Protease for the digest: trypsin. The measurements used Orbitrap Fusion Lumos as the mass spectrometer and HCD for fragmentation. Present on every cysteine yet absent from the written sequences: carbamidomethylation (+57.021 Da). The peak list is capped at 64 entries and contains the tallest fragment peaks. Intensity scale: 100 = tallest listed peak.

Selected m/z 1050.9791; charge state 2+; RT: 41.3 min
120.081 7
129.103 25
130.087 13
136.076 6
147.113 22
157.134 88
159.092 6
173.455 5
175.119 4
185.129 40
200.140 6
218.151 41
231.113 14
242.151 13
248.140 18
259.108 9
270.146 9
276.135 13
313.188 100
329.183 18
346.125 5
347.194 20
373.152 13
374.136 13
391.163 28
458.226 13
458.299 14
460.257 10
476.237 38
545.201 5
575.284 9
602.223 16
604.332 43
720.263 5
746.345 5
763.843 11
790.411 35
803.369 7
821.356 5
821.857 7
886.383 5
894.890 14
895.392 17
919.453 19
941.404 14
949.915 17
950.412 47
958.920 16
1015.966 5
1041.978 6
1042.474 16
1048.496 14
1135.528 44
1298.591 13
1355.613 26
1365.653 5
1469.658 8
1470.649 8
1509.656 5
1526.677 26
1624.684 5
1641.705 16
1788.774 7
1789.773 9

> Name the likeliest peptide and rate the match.
AIQFDGNGYSEEWKEEAK, confident, 99%

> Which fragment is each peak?
313.188 (b3+) | 157.134 (a2+) | 950.412 (y16-NH3++) | 1135.528 (y9+) | 604.332 (y5+) | 218.151 (y2+) | 185.129 (b2+) | 476.237 (y4+) | 790.411 (y6+) | 391.163 (QFD internal) | 1526.677 (y13+) | 1355.613 (y11+) | 129.103 (y1-H2O+) | 147.113 (y1+) | 347.194 (y3+) | 919.453 (y7+) | 329.183 (y3-H2O+) | 248.140 (QF-CO internal) | 895.392 (y15++ M+1) | 949.915 (y16-H2O++) | 958.920 (y16++) | 1641.705 (y14+) | 1042.474 (parent-NH3++) | 894.890 (y15++) | 1048.496 (y8+) | 130.087 (y1-NH3+) | 242.151 (IQ internal) | 276.135 (QF internal) | 1298.591 (y10+) | 458.226 (y4-H2O+) | 763.843 (y13++) | 460.257 (b4+) | 1789.773 (y15+ M+1) | 575.284 (b5+) | 1470.649 (y12+ M+1) | 1469.658 (y12+) | 120.081 (Imm-F) | 1788.774 (y15+) | 821.857 (y14++ M+1) | 803.369 (b8+) | 1041.978 (parent-H2O++) | 200.140 (y2-H2O+) | 159.092 (Imm-W) | 136.076 (Imm-Y) | 886.383 (y15-NH3++) | 821.356 (y14++) | 1509.656 (y13-NH3+) | 1624.684 (y14-NH3+) | 746.345 (b7+) | 346.125 (SEE internal)

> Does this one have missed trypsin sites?
1, located after K14.

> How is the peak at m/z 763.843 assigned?
m/z 763.843 is labelled y13++, which refers to the last 13 residues (GNGYSEEWKEEAK), charge 2+.